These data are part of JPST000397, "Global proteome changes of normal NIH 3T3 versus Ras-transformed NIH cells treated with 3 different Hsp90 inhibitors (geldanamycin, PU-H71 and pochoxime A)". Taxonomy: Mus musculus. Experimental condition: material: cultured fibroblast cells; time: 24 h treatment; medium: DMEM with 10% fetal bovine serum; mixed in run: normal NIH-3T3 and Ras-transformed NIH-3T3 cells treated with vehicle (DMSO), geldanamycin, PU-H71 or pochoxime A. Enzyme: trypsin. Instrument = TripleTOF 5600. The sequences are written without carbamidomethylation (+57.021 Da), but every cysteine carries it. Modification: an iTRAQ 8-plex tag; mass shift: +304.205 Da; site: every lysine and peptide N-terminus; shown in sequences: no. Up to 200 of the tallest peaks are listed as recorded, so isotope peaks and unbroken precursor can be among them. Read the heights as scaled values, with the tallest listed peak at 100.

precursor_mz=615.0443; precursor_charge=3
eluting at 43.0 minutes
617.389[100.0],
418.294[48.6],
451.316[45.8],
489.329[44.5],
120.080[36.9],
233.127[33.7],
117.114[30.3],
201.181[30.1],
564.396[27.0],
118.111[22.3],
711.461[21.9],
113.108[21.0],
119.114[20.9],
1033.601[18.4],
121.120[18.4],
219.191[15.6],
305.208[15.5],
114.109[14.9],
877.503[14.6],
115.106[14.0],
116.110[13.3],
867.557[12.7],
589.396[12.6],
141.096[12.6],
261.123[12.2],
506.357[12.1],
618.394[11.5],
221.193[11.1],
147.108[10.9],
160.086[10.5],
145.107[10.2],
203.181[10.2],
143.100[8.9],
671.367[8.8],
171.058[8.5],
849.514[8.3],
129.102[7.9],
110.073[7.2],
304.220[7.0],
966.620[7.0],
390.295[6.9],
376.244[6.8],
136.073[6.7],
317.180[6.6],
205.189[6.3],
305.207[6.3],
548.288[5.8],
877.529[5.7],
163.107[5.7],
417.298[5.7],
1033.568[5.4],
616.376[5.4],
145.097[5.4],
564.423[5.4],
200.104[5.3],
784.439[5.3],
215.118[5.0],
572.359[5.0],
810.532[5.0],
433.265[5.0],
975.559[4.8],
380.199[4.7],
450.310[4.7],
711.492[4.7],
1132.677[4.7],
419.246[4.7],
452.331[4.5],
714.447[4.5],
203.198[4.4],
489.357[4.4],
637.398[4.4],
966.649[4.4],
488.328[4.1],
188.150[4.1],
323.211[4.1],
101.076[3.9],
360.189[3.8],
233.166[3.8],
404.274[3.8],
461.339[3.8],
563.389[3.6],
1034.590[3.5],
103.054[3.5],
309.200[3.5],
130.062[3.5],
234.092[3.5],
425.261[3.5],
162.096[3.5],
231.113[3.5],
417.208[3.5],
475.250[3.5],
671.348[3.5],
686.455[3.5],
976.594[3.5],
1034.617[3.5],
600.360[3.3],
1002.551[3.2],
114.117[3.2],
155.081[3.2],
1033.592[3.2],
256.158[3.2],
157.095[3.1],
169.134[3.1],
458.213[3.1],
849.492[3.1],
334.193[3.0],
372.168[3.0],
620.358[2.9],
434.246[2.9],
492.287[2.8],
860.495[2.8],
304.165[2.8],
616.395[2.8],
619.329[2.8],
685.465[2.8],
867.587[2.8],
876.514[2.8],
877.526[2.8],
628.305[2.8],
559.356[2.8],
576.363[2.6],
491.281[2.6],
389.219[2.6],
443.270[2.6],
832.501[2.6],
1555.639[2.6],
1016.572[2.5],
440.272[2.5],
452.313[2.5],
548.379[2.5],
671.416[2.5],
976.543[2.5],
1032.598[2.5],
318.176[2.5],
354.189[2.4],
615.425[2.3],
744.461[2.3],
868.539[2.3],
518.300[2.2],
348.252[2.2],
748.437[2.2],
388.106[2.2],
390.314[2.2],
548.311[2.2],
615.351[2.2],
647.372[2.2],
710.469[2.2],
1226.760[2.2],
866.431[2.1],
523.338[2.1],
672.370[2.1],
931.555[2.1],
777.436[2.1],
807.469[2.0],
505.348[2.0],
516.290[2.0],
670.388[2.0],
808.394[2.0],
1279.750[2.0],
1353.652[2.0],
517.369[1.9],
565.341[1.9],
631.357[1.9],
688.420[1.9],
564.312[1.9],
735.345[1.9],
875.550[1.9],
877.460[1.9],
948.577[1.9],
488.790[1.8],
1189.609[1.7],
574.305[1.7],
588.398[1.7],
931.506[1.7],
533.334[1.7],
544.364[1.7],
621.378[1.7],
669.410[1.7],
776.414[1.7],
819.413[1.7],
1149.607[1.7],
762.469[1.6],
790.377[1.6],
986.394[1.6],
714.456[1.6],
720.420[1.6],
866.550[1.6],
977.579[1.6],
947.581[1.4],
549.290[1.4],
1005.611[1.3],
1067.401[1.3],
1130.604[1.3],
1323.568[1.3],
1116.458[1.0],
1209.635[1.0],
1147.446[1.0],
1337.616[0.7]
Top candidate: LAQPYVGVFLK [firm]
Modifications: only the fixed ones
Observed mass: 1842.111 Da
Labelled peaks:
* 113.108 = tag reporter
* 114.109 = tag reporter
* 114.117 = tag reporter
* 115.106 = tag reporter
* 116.110 = tag reporter
* 117.114 = tag reporter
* 118.111 = tag reporter
* 119.114 = tag reporter
* 121.120 = tag reporter
* 129.102 = VG-CO internal
* 136.073 = imm. Y
* 157.095 = VG internal
* 233.127 = PY-CO internal
* 261.123 = PY internal
* 304.165 = GVF internal
* 305.208 = intact tag
* 360.189 = PYV internal
* 390.295 = a1
* 417.208 = PYVG internal
* 418.294 = b1
* 451.316 = y1
* 461.339 = a2
* 489.329 = b2
* 564.396 = y2
* 565.341 = y7++
* 589.396 = a3
* 600.360 = b3-NH3
* 617.389 = b3
* 618.394 = b3 isotope
* 711.461 = y3
* 714.447 = b4
* 810.532 = y4
* 849.514 = a5
* 860.495 = b5-NH3
* 867.557 = y5
* 877.503 = b5
* 948.577 = a6
* 966.620 = y6
* 976.594 = b6
* 1016.572 = b7-NH3
* 1033.601 = b7
* 1132.677 = b8
* 1226.760 = y8
* 1279.750 = b9